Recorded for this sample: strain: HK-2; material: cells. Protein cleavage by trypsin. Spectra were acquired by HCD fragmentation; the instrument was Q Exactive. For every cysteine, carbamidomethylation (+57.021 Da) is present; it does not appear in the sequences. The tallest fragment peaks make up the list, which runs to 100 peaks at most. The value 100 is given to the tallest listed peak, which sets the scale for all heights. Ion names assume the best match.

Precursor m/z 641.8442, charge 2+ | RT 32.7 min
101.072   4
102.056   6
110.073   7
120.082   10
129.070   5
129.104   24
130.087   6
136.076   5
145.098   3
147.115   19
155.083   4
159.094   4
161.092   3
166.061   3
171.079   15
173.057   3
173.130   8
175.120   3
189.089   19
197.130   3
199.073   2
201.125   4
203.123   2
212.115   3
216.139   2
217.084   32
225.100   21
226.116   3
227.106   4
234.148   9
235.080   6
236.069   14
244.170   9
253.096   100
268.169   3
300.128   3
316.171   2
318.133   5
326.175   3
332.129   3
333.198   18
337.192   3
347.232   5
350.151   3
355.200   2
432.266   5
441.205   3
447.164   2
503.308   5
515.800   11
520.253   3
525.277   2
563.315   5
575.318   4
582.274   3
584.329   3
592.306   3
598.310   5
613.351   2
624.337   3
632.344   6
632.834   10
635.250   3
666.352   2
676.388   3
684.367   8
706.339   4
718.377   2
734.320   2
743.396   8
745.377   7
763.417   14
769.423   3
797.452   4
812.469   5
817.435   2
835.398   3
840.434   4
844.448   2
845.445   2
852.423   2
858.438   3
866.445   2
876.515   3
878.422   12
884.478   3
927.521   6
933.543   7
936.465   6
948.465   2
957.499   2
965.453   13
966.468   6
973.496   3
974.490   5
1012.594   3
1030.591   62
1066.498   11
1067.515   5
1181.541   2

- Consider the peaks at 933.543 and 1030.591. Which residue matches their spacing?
  Observed difference: 97.048. Matching residue: proline (P). Residue mass: 97.053.

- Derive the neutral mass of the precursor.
  The neutral mass is 1281.674 Da, from (m/z − 1.00728) × 2.

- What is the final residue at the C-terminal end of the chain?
  Lysine, K.

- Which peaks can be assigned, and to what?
  110.073 is H immonium, 129.104 is y1-H2O, 130.087 is y1-NH3, 147.115 is y1, 155.083 is int PG, 173.130 is int IS-CO, 189.089 is int TD-CO, 199.073 is int TD-H2O, 201.125 is int IS, 216.139 is y2-H2O, 217.084 is int TD, 225.100 is a2, 234.148 is y2, 253.096 is b2, 268.169 is int PGI, 347.232 is y3, 350.151 is b3, 355.200 is int PGIS, 515.800 is y10²⁺, 520.253 is b5, 525.277 is b10²⁺, 563.315 is y5, 575.318 is y11-H2O²⁺, 584.329 is y11²⁺, 632.834 is prec-H2O²⁺, 676.388 is y6, 876.515 is y8, 933.543 is y9, 936.465 is b9, 1030.591 is y10

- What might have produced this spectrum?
  #1 DHPGISITDLSK [99%]

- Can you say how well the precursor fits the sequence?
  Theory gives m/z 641.8355; the error is then +13.5 ppm.

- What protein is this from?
  FACT complex subunit SSRP1 (SSRP1, Q08945), residues 568 to 579.

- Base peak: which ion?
  m/z 253.096 is labelled b2, which refers to the first 2 residues (DH), charge 1+.

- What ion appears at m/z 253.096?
  At m/z 253.096: b2, corresponding to the first 2 residues (DH), charge 1+.